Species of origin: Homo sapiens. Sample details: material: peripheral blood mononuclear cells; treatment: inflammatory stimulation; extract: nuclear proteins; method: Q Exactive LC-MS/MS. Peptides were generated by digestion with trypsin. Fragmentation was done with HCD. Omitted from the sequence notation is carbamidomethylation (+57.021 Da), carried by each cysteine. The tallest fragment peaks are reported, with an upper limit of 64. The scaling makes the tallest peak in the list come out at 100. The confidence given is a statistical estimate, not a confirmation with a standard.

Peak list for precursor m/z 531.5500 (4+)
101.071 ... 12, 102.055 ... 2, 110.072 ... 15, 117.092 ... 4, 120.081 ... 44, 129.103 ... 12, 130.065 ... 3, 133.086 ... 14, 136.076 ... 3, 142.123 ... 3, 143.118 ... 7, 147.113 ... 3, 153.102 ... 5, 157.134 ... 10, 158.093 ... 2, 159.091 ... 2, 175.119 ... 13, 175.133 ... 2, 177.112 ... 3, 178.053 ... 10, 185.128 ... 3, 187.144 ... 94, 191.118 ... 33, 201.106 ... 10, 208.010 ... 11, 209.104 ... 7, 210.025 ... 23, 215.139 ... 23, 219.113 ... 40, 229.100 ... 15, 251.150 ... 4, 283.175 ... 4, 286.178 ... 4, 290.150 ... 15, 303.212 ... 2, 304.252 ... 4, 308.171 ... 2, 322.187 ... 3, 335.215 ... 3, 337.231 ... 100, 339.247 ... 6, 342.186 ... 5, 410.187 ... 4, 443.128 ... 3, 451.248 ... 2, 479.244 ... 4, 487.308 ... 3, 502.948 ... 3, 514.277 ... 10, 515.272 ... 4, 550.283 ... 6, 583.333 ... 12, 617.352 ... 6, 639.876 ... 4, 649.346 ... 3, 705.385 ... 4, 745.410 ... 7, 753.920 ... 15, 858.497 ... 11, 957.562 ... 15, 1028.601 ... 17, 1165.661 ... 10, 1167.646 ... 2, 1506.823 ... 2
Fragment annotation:
Imm-Q	101.071
Imm-H	110.072
Imm-F	120.081
LA-CO internal	157.134
y1-NH3	158.093
Imm-W	159.091
y1	175.119
LA internal	185.128
a2	187.144
AF-CO internal	191.118
PM-CO internal	201.106
HA internal	209.104
b2	215.139
AF internal	219.113
PM internal	229.100
IH internal	251.150
b3	286.178
AFA internal	290.150
y2	303.212
HAV internal	308.171
IHA internal	322.187
IPM internal	342.186
PMIH internal	479.244
y12³⁺	502.948
PMIHA internal	550.283
y9²⁺	583.333
y4	617.352
y10²⁺	639.876
PMIHAV internal	649.346
y11²⁺	705.385
y5	745.410
b14²⁺	753.920
y6	858.497
y7	957.562
y8	1028.601
y9	1165.661
Peptide: TLAFAIPMIHAVLQWQKR, probability 90%
PTMs: none | Calculated mass: 2122.1874 Da | Mass error: -7.7 ppm | Measured neutral mass: 2122.171 Da